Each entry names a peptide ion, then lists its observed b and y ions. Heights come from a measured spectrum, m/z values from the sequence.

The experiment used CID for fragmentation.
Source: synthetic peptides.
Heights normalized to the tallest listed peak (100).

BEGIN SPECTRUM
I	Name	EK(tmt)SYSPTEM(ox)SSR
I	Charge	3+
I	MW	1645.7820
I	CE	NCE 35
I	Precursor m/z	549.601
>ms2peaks
mz:175.119 ab:2 y1
mz:248.613 ab:3 y4²⁺
mz:262.151 ab:2 y2
mz:287.674 ab:2 b3²⁺
mz:313.134 ab:2 y5²⁺
mz:349.183 ab:2 y3
mz:369.205 ab:7 b4²⁺
mz:412.721 ab:100 b5²⁺
mz:455.700 ab:46 y8²⁺
mz:461.248 ab:2 b6²⁺
mz:487.308 ab:8 b2
mz:496.218 ab:19 y4
mz:511.771 ab:2 b7²⁺
mz:537.232 ab:3 y9²⁺
mz:574.340 ab:10 b3
mz:576.293 ab:3 b8²⁺
mz:580.748 ab:4 y10²⁺
mz:625.261 ab:6 y5
mz:649.810 ab:5 b9²⁺
mz:693.326 ab:1 b10²⁺
mz:726.309 ab:4 y6
mz:736.842 ab:2 b11²⁺
mz:737.403 ab:19 b4
mz:823.361 ab:38 y7
mz:824.435 ab:40 b5
mz:910.393 ab:18 y8
END SPECTRUM

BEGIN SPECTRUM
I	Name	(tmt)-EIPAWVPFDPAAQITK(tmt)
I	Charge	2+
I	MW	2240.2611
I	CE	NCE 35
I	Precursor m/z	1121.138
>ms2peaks
mz:359.213 ab:7 b1
mz:376.276 ab:8 y1
mz:472.297 ab:22 b2
mz:477.323 ab:4 y2
mz:569.350 ab:3 b3
mz:590.407 ab:4 y3
mz:640.387 ab:6 b4
mz:718.466 ab:3 y4
mz:789.503 ab:5 y5
mz:826.466 ab:35 b5
mz:836.967 ab:1 y13²⁺
mz:860.540 ab:2 y6
mz:885.493 ab:2 y14²⁺
mz:925.534 ab:72 b6
mz:957.593 ab:76 y7
mz:1022.587 ab:1 b7
mz:1072.620 ab:6 y8
mz:1169.656 ab:1 b8
mz:1219.688 ab:2 y9
mz:1284.683 ab:47 b9
mz:1316.741 ab:100 y10
mz:1415.810 ab:16 y11
mz:1452.772 ab:1 b11
mz:1523.810 ab:2 b12
mz:1601.889 ab:7 y12
mz:1651.868 ab:2 b13
mz:1672.926 ab:1 y13
mz:1764.952 ab:1 b14
mz:1769.979 ab:30 y14
mz:1866.000 ab:2 b15
mz:1883.063 ab:2 y15
END SPECTRUM

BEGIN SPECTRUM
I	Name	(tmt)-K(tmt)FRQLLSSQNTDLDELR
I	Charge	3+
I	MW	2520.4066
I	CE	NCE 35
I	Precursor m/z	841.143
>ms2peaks
mz:288.203 ab:15 y2
mz:417.246 ab:19 y3
mz:445.802 ab:3 b3²⁺
mz:488.241 ab:1 y8²⁺
mz:509.832 ab:3 b4²⁺
mz:532.273 ab:3 y4
mz:552.270 ab:4 y9²⁺
mz:566.374 ab:4 b5²⁺
mz:587.428 ab:6 b1
mz:595.786 ab:1 y10²⁺
mz:622.916 ab:5 b6²⁺
mz:639.302 ab:1 y11²⁺
mz:645.357 ab:33 y5
mz:666.432 ab:3 b7²⁺
mz:695.844 ab:3 y12²⁺
mz:709.948 ab:3 b8²⁺
mz:734.497 ab:4 b2
mz:752.386 ab:2 y13²⁺
mz:760.384 ab:6 y6
mz:773.977 ab:8 b9²⁺
mz:816.415 ab:2 y14²⁺
mz:830.999 ab:4 b10²⁺
mz:861.431 ab:4 y7
mz:881.522 ab:4 b11²⁺
mz:890.598 ab:6 b3
mz:894.466 ab:2 y15²⁺
mz:939.036 ab:100 b12²⁺
mz:968.000 ab:2 y16²⁺
mz:975.474 ab:6 y8
mz:995.578 ab:4 b13²⁺
mz:1018.656 ab:1 b4
mz:1053.091 ab:92 b14²⁺
mz:1103.533 ab:6 y9
mz:1117.613 ab:40 b15²⁺
mz:1131.740 ab:2 b5
mz:1174.155 ab:12 b16²⁺
mz:1190.565 ab:3 y10
mz:1244.824 ab:2 b6
mz:1277.597 ab:4 y11
mz:1390.681 ab:2 y12
mz:1503.765 ab:1 y13
END SPECTRUM

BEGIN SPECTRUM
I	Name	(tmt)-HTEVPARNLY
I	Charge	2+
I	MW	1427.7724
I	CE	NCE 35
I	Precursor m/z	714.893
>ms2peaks
mz:367.229 ab:23 b1
mz:397.224 ab:2 b5²⁺
mz:432.742 ab:3 b6²⁺
mz:468.277 ab:10 b2
mz:481.259 ab:2 y8²⁺
mz:510.793 ab:21 b7²⁺
mz:531.783 ab:4 y9²⁺
mz:565.309 ab:6 y4
mz:567.815 ab:36 b8²⁺
mz:597.319 ab:54 b3
mz:624.357 ab:100 b9²⁺
mz:636.346 ab:8 y5
mz:696.388 ab:80 b4
mz:733.399 ab:49 y6
mz:793.441 ab:1 b5
mz:832.468 ab:46 y7
mz:864.478 ab:5 b6
mz:961.510 ab:21 y8
mz:1020.579 ab:1 b7
mz:1062.558 ab:57 y9
mz:1134.622 ab:1 b8
END SPECTRUM

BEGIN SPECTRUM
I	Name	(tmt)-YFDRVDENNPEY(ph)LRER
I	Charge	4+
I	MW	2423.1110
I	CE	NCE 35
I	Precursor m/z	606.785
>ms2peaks
mz:175.119 ab:4 y1
mz:230.635 ab:7 y3²⁺
mz:287.177 ab:15 y4²⁺
mz:304.162 ab:5 y2
mz:393.234 ab:3 b1
mz:406.219 ab:16 b4²⁺
mz:408.692 ab:29 y5²⁺
mz:424.191 ab:1 y9³⁺
mz:455.753 ab:7 b5²⁺
mz:460.263 ab:3 y3
mz:473.213 ab:5 y6²⁺
mz:505.547 ab:2 y11³⁺
mz:513.266 ab:100 b6²⁺
mz:521.740 ab:80 y7²⁺
mz:540.302 ab:6 b2
mz:573.347 ab:5 y4
mz:577.788 ab:32 b7²⁺
mz:578.761 ab:25 y8²⁺
mz:590.604 ab:47 y13³⁺
mz:628.946 ab:2 y14³⁺
mz:634.809 ab:37 b8²⁺
mz:635.782 ab:25 y9²⁺
mz:655.329 ab:30 b3
mz:677.969 ab:14 y15³⁺
mz:691.831 ab:65 b9²⁺
mz:700.304 ab:10 y10²⁺
mz:740.357 ab:6 b10²⁺
mz:750.674 ab:38 b15³⁺
mz:757.817 ab:15 y11²⁺
mz:804.878 ab:32 b11²⁺
mz:807.351 ab:4 y12²⁺
mz:816.376 ab:24 y5
mz:885.402 ab:1 y13²⁺
mz:910.498 ab:2 b5
mz:926.393 ab:12 b12²⁺
mz:945.419 ab:4 y6
mz:982.935 ab:2 b13²⁺
mz:1025.525 ab:2 b6
mz:1042.472 ab:6 y7
END SPECTRUM

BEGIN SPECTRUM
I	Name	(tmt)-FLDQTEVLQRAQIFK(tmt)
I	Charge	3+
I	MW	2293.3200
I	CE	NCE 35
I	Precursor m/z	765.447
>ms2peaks
mz:376.276 ab:13 y1
mz:377.239 ab:15 b1
mz:490.323 ab:10 b2
mz:496.316 ab:3 y6²⁺
mz:523.344 ab:25 y2
mz:560.345 ab:3 y7²⁺
mz:605.350 ab:68 b3
mz:616.887 ab:6 y8²⁺
mz:636.428 ab:13 y3
mz:666.422 ab:48 y9²⁺
mz:730.409 ab:20 b10²⁺
mz:733.408 ab:8 b4
mz:781.467 ab:8 y11²⁺
mz:829.957 ab:6 b12²⁺
mz:834.456 ab:5 b5
mz:835.524 ab:18 y5
mz:845.496 ab:100 y12²⁺
mz:886.499 ab:11 b13²⁺
mz:903.010 ab:28 y13²⁺
mz:959.552 ab:37 y14²⁺
mz:963.498 ab:22 b6
mz:991.625 ab:1 y6
mz:1062.567 ab:22 b7
mz:1119.684 ab:1 y7
mz:1175.651 ab:8 b8
mz:1232.768 ab:1 y8
mz:1303.710 ab:3 b9
mz:1460.879 ab:1 y10
END SPECTRUM

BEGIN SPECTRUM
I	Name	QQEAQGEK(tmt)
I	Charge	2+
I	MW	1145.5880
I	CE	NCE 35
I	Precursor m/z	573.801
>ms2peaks
mz:257.124 ab:4 b2
mz:345.703 ab:4 y4²⁺
mz:376.276 ab:69 y1
mz:381.221 ab:3 y5²⁺
mz:386.167 ab:4 b3
mz:445.743 ab:6 y6²⁺
mz:457.204 ab:8 b4
mz:505.318 ab:18 y2
mz:509.772 ab:3 y7²⁺
mz:562.340 ab:100 y3
mz:585.263 ab:4 b5
mz:642.284 ab:2 b6
mz:690.398 ab:39 y4
mz:761.435 ab:13 y5
mz:771.327 ab:6 b7
mz:890.478 ab:9 y6
END SPECTRUM

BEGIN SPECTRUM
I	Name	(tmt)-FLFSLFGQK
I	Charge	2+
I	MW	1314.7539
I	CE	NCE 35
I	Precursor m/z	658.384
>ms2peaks
mz:240.134 ab:9 y4²⁺
mz:275.171 ab:4 y2
mz:332.193 ab:28 y3
mz:340.192 ab:2 y6²⁺
mz:377.239 ab:22 b1
mz:413.727 ab:1 y7²⁺
mz:470.269 ab:4 y8²⁺
mz:479.261 ab:30 y4
mz:490.323 ab:22 b2
mz:592.345 ab:17 y5
mz:637.391 ab:21 b3
mz:679.377 ab:6 y6
mz:724.423 ab:37 b4
mz:826.446 ab:16 y7
mz:837.507 ab:100 b5
mz:939.530 ab:20 y8
mz:984.576 ab:61 b6
mz:1041.597 ab:39 b7
mz:1169.656 ab:29 b8
END SPECTRUM

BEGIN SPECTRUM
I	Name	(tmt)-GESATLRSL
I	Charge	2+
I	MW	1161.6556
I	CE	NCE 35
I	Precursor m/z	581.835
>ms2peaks
mz:219.134 ab:5 y2
mz:287.192 ab:4 b1
mz:375.235 ab:4 y3
mz:416.234 ab:28 b2
mz:472.772 ab:100 b7²⁺
mz:488.319 ab:4 y4
mz:503.266 ab:13 b3
mz:516.288 ab:40 b8²⁺
mz:574.303 ab:19 b4
mz:589.367 ab:3 y5
mz:660.404 ab:7 y6
mz:675.351 ab:45 b5
mz:747.436 ab:38 y7
mz:788.435 ab:29 b6
mz:876.479 ab:6 y8
END SPECTRUM

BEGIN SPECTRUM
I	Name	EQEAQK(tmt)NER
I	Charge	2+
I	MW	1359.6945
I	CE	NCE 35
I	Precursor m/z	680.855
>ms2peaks
mz:304.162 ab:3 y2
mz:388.235 ab:4 y4²⁺
mz:418.204 ab:6 y3
mz:452.264 ab:7 y5²⁺
mz:458.188 ab:3 b4
mz:472.256 ab:3 b6²⁺
mz:487.783 ab:55 y6²⁺
mz:529.277 ab:2 b7²⁺
mz:552.304 ab:14 y7²⁺
mz:586.247 ab:5 b5
mz:593.799 ab:5 b8²⁺
mz:616.333 ab:100 y8²⁺
mz:775.462 ab:9 y4
mz:903.521 ab:4 y5
mz:943.505 ab:8 b6
mz:974.558 ab:9 y6
mz:1103.601 ab:4 y7
mz:1186.590 ab:24 b8
END SPECTRUM

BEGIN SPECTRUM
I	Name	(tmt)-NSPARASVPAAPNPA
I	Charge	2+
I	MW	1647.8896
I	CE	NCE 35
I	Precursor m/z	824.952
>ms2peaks
mz:301.151 ab:1 y3
mz:344.213 ab:4 b1
mz:398.203 ab:8 y4
mz:431.245 ab:6 b2
mz:457.256 ab:2 b7²⁺
mz:469.241 ab:23 y5
mz:506.790 ab:4 b8²⁺
mz:540.278 ab:3 y6
mz:555.317 ab:6 b9²⁺
mz:561.307 ab:1 y12²⁺
mz:590.835 ab:18 b10²⁺
mz:599.335 ab:2 b4
mz:626.354 ab:18 b11²⁺
mz:637.330 ab:38 y7
mz:653.349 ab:3 y14²⁺
mz:674.880 ab:6 b12²⁺
mz:731.902 ab:47 b13²⁺
mz:736.399 ab:14 y8
mz:755.436 ab:5 b5
mz:780.428 ab:100 b14²⁺
mz:913.505 ab:9 b7
mz:1012.574 ab:81 b8
mz:1050.569 ab:2 y11
mz:1109.626 ab:2 b9
mz:1180.664 ab:49 b10
mz:1218.659 ab:12 y13
mz:1251.701 ab:27 b11
mz:1305.691 ab:7 y14
mz:1462.796 ab:5 b13
END SPECTRUM

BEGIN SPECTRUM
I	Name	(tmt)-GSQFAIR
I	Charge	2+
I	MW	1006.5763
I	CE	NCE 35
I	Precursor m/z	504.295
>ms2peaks
mz:175.119 ab:32 y1
mz:287.192 ab:5 b1
mz:288.203 ab:3 y2
mz:359.240 ab:4 y3
mz:361.203 ab:10 y6²⁺
mz:374.224 ab:6 b2
mz:634.367 ab:5 y5
mz:649.351 ab:35 b4
mz:720.388 ab:100 b5
mz:721.399 ab:21 y6
mz:833.472 ab:59 b6
END SPECTRUM

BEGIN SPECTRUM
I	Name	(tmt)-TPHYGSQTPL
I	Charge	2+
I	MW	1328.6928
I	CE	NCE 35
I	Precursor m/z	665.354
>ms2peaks
mz:229.155 ab:20 y2
mz:330.202 ab:7 y3
mz:331.218 ab:6 b1
mz:393.211 ab:7 b5²⁺
mz:428.271 ab:1 b2
mz:436.727 ab:10 b6²⁺
mz:500.756 ab:32 b7²⁺
mz:551.280 ab:100 b8²⁺
mz:565.330 ab:23 b3
mz:599.806 ab:11 b9²⁺
mz:602.314 ab:3 y6
mz:728.393 ab:13 b4
mz:765.378 ab:6 y7
mz:785.414 ab:7 b5
mz:872.446 ab:7 b6
mz:999.489 ab:6 y9
mz:1000.505 ab:17 b7
mz:1101.553 ab:32 b8
END SPECTRUM

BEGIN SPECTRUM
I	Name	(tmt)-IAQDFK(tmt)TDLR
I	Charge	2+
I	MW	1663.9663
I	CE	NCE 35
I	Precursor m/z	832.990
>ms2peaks
mz:288.203 ab:19 y2
mz:343.254 ab:5 b1
mz:414.291 ab:3 b2
mz:504.278 ab:100 y4
mz:504.806 ab:35 y6²⁺
mz:542.350 ab:3 b3
mz:562.319 ab:9 y7²⁺
mz:631.879 ab:4 b7²⁺
mz:657.377 ab:20 b4
mz:661.867 ab:7 y9²⁺
mz:689.393 ab:7 b8²⁺
mz:745.935 ab:3 b9²⁺
mz:804.445 ab:10 b5
mz:861.536 ab:3 y5
mz:1008.604 ab:20 y6
mz:1123.631 ab:3 y7
mz:1161.703 ab:80 b6
mz:1251.689 ab:2 y8
mz:1262.751 ab:2 b7
mz:1322.727 ab:6 y9
mz:1377.778 ab:53 b8
mz:1490.862 ab:11 b9
END SPECTRUM